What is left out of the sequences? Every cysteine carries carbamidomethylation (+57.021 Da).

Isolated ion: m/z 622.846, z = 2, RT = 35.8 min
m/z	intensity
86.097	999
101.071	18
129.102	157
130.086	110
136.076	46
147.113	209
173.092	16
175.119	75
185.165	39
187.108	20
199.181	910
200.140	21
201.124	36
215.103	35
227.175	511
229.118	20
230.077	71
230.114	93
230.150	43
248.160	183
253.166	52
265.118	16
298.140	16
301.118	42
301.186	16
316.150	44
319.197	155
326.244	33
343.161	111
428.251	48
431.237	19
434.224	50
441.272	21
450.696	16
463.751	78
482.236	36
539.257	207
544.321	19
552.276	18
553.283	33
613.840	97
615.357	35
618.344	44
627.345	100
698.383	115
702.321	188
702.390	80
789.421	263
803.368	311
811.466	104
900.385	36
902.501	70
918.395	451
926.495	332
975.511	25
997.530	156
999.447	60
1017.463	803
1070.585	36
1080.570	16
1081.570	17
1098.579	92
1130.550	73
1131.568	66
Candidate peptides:
#1 LRIEDALN[+0.9840]ATK (confidence 50%)
#2 LRLEDAIN[+0.9840]ATK (confidence 50%)
Peak identities under the best match:
ion	m/z
imm L/I	86.097
b8	926.495
y1	147.113
y2	248.160
y1-18	129.102
b9	997.530
y3	319.197
b6	698.383
y1-17	130.086
b7	811.466
b5	627.345
precursor-18^2+	613.840
b10	1098.579
b8^2+	463.751
b2-17	253.166
y4	434.224
y6	618.344
y2-18	230.150
a10	1070.585
b10-18 13C	1081.570
y3-18	301.186
b10-18	1080.570

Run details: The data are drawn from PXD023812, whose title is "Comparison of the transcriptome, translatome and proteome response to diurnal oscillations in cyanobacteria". The sample was obtained from Synechocystis sp. PCC 6803 substr. GT-I. Enzyme used for proteolysis: trypsin. MS/MS on Q Exactive HF, fragmentation by HCD.